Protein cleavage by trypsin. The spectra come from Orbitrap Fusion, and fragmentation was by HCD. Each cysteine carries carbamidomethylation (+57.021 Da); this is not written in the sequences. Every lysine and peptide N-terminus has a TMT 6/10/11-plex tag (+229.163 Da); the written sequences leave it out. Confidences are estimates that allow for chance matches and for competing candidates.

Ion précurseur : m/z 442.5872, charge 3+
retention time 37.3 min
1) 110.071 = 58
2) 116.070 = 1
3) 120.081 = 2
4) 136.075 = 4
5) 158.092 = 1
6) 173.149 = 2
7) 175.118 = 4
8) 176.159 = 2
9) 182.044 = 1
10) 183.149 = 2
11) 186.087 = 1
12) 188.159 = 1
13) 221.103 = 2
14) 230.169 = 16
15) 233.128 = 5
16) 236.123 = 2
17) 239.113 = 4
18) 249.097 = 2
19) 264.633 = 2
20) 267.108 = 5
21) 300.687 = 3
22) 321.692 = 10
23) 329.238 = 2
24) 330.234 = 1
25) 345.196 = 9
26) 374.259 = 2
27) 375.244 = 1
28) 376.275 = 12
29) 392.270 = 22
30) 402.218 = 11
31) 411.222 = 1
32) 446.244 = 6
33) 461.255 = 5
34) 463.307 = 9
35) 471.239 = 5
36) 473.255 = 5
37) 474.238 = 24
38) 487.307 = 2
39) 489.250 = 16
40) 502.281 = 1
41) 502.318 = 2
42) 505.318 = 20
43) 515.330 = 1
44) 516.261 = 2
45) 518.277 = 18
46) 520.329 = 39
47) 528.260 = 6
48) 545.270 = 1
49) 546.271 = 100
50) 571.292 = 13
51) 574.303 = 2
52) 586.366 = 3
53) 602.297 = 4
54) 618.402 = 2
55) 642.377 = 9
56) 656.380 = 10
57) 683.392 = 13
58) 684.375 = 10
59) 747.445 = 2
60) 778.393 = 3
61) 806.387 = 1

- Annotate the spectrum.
  * 110.071 = H immonium
* 230.169 = whole tag
* 321.692 = y(3)²⁺
* 345.196 = b(1)
* 376.275 = y(1)
* 402.218 = b(5)-H2O²⁺
* 411.222 = b(5)²⁺
* 446.244 = a(2)
* 474.238 = b(2)
* 487.307 = y(2)-H2O
* 505.318 = y(2)
* 571.292 = b(3)
* 642.377 = y(3)
* 656.380 = a(4)
* 684.375 = b(4)

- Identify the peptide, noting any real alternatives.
  1. DEPIHEK | very strong

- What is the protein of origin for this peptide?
  DE-cadherin (shg, Q24298), residues 153 to 159.

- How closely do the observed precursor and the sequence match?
  theoretical_mz=442.5870; error=+0.4 ppm.